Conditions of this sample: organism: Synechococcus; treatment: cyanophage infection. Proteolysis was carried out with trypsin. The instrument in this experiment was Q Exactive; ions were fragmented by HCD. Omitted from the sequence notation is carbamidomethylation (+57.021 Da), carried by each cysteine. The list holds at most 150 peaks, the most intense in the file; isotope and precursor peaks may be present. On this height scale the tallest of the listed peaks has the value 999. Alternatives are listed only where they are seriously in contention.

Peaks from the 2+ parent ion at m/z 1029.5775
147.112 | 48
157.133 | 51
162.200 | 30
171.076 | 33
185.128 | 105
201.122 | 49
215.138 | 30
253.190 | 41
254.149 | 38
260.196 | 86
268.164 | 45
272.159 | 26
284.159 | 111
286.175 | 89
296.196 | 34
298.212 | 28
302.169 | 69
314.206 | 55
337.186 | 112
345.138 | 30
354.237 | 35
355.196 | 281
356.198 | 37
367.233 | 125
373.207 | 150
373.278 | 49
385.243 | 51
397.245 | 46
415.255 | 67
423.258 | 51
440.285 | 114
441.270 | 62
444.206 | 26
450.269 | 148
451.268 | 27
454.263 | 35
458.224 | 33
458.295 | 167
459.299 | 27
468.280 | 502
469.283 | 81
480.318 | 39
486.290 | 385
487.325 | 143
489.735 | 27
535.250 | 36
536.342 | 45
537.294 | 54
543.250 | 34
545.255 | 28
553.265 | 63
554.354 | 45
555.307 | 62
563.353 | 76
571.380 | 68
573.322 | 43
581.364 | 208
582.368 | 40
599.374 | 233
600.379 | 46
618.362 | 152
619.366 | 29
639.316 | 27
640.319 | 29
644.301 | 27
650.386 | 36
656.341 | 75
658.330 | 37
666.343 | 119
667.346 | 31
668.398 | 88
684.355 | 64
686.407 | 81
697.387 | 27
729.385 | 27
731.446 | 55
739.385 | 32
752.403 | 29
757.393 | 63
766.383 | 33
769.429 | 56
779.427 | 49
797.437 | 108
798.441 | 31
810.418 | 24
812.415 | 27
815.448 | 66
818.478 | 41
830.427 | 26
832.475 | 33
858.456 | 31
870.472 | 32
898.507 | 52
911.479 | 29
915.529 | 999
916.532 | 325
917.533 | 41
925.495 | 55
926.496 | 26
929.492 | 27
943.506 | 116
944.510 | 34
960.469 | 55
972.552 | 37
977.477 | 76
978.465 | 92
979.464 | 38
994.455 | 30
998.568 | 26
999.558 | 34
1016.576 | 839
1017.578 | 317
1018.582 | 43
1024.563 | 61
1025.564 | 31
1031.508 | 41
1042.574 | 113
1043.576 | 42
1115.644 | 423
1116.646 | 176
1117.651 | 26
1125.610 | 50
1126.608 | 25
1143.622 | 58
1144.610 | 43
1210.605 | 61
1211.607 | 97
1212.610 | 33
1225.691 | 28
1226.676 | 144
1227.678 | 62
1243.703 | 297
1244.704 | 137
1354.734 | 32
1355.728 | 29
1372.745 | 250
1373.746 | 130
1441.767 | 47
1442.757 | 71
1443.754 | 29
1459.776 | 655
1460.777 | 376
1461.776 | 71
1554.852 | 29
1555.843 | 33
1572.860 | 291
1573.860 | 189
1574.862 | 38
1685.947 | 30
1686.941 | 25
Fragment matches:
| m/z | ion |
|---|---|
| 147.112 | y1 +K |
| 260.196 | y2 +L |
| 373.278 | y3 +L |
| 487.325 | y4 +N |
| 618.362 | y5 +M |
| 731.446 | y6 +L |
| 818.478 | y7 +S |
| 915.529 | y8 +P |
| 1016.576 | y9 +T |
| 1115.644 | y10 +V |
| 1243.703 | y11 +Q |
| 1372.745 | y12 +E |
| 1459.776 | y13 +S |
| 1572.860 | y14 +L |
| 1685.947 | y15 +L |
| 185.128 | b2 +AL |
| 286.175 | b3 +T |
| 373.207 | b4 +S |
| 486.290 | b5 +L |
| 599.374 | b6 +L |
| 686.407 | b7 +S |
| 815.448 | b8 +E |
| 943.506 | b9 +Q |
| 1042.574 | b10 +V |
| 1143.622 | b11 +T |
| 898.507 | y8-NH3 |
| 998.568 | y9-H2O |
| 999.558 | y9-NH3 |
| 1225.691 | y11-H2O |
| 1226.676 | y11-NH3 |
| 1354.734 | y12-H2O |
| 1441.767 | y13-H2O |
| 1442.757 | y13-NH3 |
| 1554.852 | y14-H2O |
| 1555.843 | y14-NH3 |
| 268.164 | b3-H2O |
| 355.196 | b4-H2O |
| 468.280 | b5-H2O |
| 581.364 | b6-H2O |
| 668.398 | b7-H2O |
| 797.437 | b8-H2O |
| 925.495 | b9-H2O |
| 1024.563 | b10-H2O |
| 1125.610 | b11-H2O |
| 157.133 | a2 |
| 458.295 | a5 |
| 571.380 | a6 |
| 201.122 | internal SL |
| 215.138 | internal LT |
| 284.159 | internal LTS-H2O |
| 296.196 | internal SLL-H2O |
| 302.169 | internal LTS |
| 314.206 | internal SLL |
| 345.138 | internal SEQ |
| 415.255 | internal LTSL |
| 444.206 | internal SEQV |
| 458.224 | internal LSEQ |
| 656.341 | internal PSLMNL |
| 356.198 | b4-H2O 13C |
| 459.299 | a5 13C |
| 469.283 | b5-H2O 13C |
| 582.368 | b6-H2O 13C |
| 600.379 | b6 13C |
| 619.366 | y5 13C |
| 798.441 | b8-H2O 13C |
| 916.532 | y8 13C |
| 917.533 | y8 13C2 |
| 926.496 | b9-H2O 13C |
| 944.510 | b9 13C |
| 1017.578 | y9 13C |
| 1018.582 | y9 13C2 |
| 1025.564 | b10-H2O 13C |
| 1043.576 | b10 13C |
| 1116.646 | y10 13C |
| 1117.651 | y10 13C2 |
| 1126.608 | b11-H2O 13C |
| 1227.678 | y11-NH3 13C |
| 1244.704 | y11 13C |
| 1355.728 | y12-H2O 13C |
| 1373.746 | y12 13C |
| 1443.754 | y13-NH3 13C |
| 1460.777 | y13 13C |
| 1461.776 | y13 13C2 |
| 1573.860 | y14 13C |
| 1574.862 | y14 13C2 |
| 1686.941 | y15 13C |
Sequence: ALTSLLSEQVTPSLMNLLK
Reliability: very high
Next best: none found
Mods: none
Elemental formula: C91H160N22O29S
Intensity explained: 78%
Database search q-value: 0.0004